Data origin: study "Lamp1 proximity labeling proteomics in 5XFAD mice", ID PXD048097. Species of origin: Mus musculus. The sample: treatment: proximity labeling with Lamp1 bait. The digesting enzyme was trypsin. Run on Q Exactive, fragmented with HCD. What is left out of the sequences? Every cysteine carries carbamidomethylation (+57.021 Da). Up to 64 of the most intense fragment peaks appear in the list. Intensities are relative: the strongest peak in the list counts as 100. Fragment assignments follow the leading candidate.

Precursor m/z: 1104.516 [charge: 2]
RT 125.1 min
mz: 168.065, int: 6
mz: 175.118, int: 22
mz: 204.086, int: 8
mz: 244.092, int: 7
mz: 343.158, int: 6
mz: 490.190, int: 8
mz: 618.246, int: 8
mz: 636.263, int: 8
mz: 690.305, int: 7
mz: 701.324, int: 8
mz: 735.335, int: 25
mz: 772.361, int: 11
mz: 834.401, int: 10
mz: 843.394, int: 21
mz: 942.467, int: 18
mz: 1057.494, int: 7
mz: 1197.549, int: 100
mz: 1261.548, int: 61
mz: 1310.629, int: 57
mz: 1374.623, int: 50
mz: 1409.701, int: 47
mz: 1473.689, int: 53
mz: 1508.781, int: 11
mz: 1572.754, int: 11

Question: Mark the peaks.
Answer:
y11-CH4SO	1197.549
y11	1261.548
y12-CH4SO	1310.629
y13	1473.689
y12	1374.623
y13-CH4SO	1409.701
b7	735.335
y1	175.118
y7	843.394
y8	942.467
y14-CH4SO	1508.781
y6	772.361
y14	1572.754
b8	834.401
b6	636.263
y5	701.324
b6-H2O	618.246
b5-H2O	490.190
y9	1057.494
int. DQ	244.092
int. DQV	343.158

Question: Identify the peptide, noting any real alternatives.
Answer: AGYTDQVVIGM(ox)DVAASEFYR - confident

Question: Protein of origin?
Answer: Alpha-enolase (Eno1, P17182), residues 234 to 253.

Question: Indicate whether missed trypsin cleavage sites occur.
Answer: Missed cleavages: none.